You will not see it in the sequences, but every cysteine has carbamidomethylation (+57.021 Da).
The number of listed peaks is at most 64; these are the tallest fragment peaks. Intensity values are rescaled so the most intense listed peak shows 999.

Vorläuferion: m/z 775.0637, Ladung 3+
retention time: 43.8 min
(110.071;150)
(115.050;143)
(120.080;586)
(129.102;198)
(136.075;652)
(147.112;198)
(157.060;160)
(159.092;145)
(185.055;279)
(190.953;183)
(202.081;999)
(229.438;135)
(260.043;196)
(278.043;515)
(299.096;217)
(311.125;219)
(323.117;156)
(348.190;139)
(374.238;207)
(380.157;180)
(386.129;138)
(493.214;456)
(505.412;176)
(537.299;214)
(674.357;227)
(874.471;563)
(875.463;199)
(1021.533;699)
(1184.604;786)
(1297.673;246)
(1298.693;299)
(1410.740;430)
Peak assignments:
m/z 147.11: y1
m/z 374.24: y4
m/z 537.30: y5
m/z 674.36: y6
m/z 874.47: y8
m/z 1021.53: y9
m/z 1184.60: y10
m/z 1297.67: y11
m/z 202.08: b2
m/z 129.10: y1-H2O
m/z 185.06: b2-NH3
m/z 299.10: b3-NH3
m/z 386.13: b4-NH3
m/z 348.19: SFI internal
m/z 110.07: H immonium
m/z 120.08: F immonium
m/z 136.08: Y immonium
Hits:
1. SNNSYSFILLYFSIHYVGAK (prob. 0.90)
Molecular formula: C111H159N25O30 | Precursor error: +0.3 ppm | Intensity explained: 64% | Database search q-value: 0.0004 | Species: Vibrio cholerae | Residues whose order the peaks leave open: S1-N2, N3-L9, S13-I14, V17-A19

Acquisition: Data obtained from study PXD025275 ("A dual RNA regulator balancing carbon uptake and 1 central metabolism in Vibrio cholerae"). The sample was obtained from Vibrio cholerae O1 biovar El Tor str. N16961. Proteolysis was carried out with trypsin. The mass spectrometer used was Q Exactive Plus, with HCD as the fragmentation method.